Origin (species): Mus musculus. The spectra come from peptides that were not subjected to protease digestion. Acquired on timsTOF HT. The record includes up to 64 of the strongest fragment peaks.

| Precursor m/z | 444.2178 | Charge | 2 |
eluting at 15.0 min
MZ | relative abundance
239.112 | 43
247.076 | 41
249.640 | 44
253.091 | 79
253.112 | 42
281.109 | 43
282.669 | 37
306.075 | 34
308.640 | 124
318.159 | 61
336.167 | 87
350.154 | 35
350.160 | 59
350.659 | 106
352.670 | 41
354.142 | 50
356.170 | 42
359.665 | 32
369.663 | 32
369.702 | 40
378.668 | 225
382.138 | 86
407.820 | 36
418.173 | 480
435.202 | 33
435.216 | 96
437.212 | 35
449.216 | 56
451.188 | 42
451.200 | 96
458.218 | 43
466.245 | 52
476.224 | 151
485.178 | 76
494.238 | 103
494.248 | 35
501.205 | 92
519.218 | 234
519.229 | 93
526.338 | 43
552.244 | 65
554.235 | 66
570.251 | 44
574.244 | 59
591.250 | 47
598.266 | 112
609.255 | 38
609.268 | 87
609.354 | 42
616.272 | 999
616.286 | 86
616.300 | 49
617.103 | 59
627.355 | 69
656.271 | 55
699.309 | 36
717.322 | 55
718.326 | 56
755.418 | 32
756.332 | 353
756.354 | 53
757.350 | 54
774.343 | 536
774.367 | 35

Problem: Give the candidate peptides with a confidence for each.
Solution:
  IGTPTHDF | near certain, 99%

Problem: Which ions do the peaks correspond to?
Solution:
239.112,internal TH
253.091,internal HD
281.109,y2
308.640,y5²⁺
336.167,internal PTH
350.160,y6-H2O²⁺
352.670,b7-H2O²⁺
354.142,internal THD
378.668,y7-H2O²⁺
418.173,y3
435.216,precursor-H2O²⁺
437.212,internal TPTH
501.205,y4-H2O
519.218,y4
598.266,y5-H2O
616.272,y5
699.309,y6-H2O
717.322,y6
756.332,y7-H2O
774.343,y7

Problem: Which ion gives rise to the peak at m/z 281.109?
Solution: The peak at m/z 281.109 comes from y2, that is, the last 2 residues (DF), charge 1+.

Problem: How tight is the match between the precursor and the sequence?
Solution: Taking 444.2165 as the calculated m/z, the error equals +2.9 ppm.